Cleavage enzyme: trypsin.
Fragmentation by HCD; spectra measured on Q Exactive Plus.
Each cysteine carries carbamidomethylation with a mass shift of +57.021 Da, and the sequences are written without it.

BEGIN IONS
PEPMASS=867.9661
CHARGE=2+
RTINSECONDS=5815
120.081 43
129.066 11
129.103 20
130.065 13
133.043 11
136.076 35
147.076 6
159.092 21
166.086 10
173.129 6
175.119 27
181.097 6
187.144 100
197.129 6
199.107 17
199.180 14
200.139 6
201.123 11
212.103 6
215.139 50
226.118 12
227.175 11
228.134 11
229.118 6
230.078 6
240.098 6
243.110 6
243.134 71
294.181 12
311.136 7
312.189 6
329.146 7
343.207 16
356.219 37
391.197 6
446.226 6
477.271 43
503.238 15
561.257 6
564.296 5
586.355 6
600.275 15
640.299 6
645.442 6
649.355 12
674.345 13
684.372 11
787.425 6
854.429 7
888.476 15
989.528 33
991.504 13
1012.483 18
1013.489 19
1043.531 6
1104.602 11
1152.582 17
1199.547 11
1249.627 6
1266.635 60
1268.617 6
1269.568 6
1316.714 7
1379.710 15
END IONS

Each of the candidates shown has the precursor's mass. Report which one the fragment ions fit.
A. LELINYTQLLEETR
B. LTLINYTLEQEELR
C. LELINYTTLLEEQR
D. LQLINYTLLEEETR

Option C, LELINYTTLLEEQR. Matched b and y ions by option: 8 for A, 3 for B, 11 for C and 1 for D.

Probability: 99%
Fragment annotation:
243.134	b2
1266.635	y10
215.139	a2
356.219	b3
136.076	imm Y
989.528	y8
175.119	y1
1152.582	y9
888.476	y7
1379.710	y11
674.345	y5
561.257	y4
391.197	internal INY
1249.627	y10-NH3
787.425	y6